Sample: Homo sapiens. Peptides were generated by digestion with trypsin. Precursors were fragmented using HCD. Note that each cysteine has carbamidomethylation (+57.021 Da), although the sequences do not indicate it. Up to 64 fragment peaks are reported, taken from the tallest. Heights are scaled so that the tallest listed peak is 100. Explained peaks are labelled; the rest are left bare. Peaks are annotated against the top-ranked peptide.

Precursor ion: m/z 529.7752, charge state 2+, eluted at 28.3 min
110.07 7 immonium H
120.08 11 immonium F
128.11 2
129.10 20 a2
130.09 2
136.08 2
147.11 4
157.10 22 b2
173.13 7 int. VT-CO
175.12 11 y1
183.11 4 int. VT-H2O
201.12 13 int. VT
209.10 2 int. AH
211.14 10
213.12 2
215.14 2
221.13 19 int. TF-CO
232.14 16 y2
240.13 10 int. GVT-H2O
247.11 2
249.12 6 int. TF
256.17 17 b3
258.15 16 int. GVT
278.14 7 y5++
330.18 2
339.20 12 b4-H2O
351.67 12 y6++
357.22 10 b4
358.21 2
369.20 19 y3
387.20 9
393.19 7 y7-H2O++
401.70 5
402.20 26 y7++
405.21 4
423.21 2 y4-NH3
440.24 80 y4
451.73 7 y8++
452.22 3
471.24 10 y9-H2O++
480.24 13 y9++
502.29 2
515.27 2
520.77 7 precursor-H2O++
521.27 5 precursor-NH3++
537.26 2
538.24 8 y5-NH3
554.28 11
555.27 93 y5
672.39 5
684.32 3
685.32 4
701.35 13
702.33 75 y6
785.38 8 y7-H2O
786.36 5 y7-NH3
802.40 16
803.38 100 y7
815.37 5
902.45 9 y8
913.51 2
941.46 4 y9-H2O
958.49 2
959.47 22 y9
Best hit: VGVTFN[Deamidated]AHGR
Chance of being right: 0.99
Not ruled out: none
Modifications: deamidation on N6 | Explained intensity: 86% | Bond coverage: 9 of 9 | From protein: Serine/threonine-protein phosphatase with EF-hands 1 (PPEF1, O14829) | Organism: Homo sapiens